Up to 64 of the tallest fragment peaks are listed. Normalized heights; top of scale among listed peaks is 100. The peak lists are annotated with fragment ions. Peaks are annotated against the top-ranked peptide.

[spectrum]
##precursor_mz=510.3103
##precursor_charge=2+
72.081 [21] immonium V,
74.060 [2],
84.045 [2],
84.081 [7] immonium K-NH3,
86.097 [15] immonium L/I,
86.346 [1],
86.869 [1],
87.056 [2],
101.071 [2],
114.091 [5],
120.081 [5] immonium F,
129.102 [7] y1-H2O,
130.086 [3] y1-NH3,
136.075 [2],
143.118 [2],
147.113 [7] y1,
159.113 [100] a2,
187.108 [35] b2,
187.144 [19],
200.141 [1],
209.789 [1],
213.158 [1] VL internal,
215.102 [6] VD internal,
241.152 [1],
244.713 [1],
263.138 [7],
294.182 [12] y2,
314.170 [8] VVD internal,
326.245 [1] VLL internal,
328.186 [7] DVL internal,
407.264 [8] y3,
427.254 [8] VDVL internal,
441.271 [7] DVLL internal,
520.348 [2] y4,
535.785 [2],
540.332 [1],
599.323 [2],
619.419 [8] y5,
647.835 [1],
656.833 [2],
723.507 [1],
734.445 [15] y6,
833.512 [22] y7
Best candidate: SVVDVLLFK
How sure: 99%
Alternatives: n/a
Modified residues: none
Chemical formula: C49H82N10O13
Mass error: -0.2 ppm
Intensity explained: 84%
Backbone bonds with an ion: 7 of 8
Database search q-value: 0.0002
Source protein: NADH-ubiquinone oxidoreductase 14.8 kDa subunit (BJF96_g1619, A0A2J8CN66)
Protein positions: 70-78
Protein's organism: Verticillium dahliae
Termini: one end was not made by the enzyme
Order not fixed by the main ion series: S1-V2

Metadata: Sample species: Verticillium dahliae JR2. Sample details: strain: JR2; material: mycelium; medium: simulated xylem medium; time: 2 days; extract: GFP pull-down eluate. Protein digestion was performed with trypsin. Mass spectrometer: Q Exactive HF. These are deconvoluted peaks, so an ion of higher charge, the precursor included, can appear at its 1+ m/z.